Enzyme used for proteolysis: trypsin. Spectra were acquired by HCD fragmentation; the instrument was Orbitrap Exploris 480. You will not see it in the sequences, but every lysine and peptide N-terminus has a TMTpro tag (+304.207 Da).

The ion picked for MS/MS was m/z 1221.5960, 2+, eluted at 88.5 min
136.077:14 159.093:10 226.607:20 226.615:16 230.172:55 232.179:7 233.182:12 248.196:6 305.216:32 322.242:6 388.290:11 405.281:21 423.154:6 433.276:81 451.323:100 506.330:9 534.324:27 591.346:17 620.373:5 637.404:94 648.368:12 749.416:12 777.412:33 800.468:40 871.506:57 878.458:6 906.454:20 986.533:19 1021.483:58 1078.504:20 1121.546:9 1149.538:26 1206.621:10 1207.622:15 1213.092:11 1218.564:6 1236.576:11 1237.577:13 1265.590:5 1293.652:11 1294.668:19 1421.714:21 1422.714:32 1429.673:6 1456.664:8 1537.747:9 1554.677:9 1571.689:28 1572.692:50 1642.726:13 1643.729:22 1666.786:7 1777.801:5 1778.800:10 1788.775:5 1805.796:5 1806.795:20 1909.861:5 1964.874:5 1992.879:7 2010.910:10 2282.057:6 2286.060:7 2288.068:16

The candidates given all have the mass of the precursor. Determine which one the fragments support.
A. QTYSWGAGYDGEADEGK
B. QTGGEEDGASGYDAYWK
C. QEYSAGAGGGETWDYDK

QTGGEEDGASGYDAYWK, labeled B. b and y ions matched to peaks: 4 for A, 22 for B and 2 for C.

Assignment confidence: 99%
Fragment assignments:
- 136.077: imm(Y)
- 159.093: imm(W)
- 305.216: whole tag
- 405.281: a1
- 423.154: SGYD internal
- 433.276: b1
- 451.323: y1
- 506.330: a2
- 534.324: b2
- 591.346: b3
- 620.373: y2-NH3
- 637.404: y2
- 648.368: b4
- 749.416: a5
- 777.412: b5
- 800.468: y3
- 871.506: y4
- 878.458: a6
- 906.454: b6
- 986.533: y5
- 1021.483: b7
- 1078.504: b8
- 1121.546: a9
- 1149.538: b9
- 1206.621: y7
- 1207.622: y7 isotope
- 1213.092: precursor-NH3^2+
- 1218.564: b10-H2O
- 1236.576: b10
- 1237.577: b10 isotope
- 1293.652: y8
- 1421.714: y10
- 1422.714: y10 isotope
- 1456.664: b12
- 1571.689: b13
- 1572.692: b13 isotope
- 1642.726: b14
- 1643.729: b14 isotope
- 1777.801: y13-NH3
- 1778.800: y13-NH3 isotope
- 1788.775: b15-NH3
- 1805.796: b15
- 1992.879: y16-NH3